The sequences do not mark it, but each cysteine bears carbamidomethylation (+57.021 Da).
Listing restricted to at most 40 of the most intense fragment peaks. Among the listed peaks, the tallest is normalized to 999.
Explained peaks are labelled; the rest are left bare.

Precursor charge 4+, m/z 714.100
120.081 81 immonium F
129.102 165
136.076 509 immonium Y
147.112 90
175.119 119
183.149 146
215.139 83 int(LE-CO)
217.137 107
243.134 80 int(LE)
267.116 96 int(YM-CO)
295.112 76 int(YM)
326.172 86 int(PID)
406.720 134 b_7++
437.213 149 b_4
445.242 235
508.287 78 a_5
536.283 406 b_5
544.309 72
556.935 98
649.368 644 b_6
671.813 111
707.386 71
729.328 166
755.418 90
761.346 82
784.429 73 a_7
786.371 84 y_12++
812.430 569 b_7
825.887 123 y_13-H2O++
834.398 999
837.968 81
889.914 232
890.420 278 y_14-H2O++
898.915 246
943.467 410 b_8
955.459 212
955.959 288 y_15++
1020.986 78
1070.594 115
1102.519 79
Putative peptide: HGLEVIYMIEPIDEYCVQQLKEF
Probability correct: 0.90
Other contenders: none
Mods: only the fixed ones; Formula: C130H197N29O39S2; Explained intensity: 54%; Source protein: Heat shock protein HSP 90-alpha (HSP90AA1, P07900); Residues: 514-536; Protein's organism: Homo sapiens; Measured neutral mass: 2852.371 Da; Residues whose order the peaks leave open: H1-E4, I9-P11, I12-F23

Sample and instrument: The sample comes from Homo sapiens. The peptide ions were fragmented by HCD.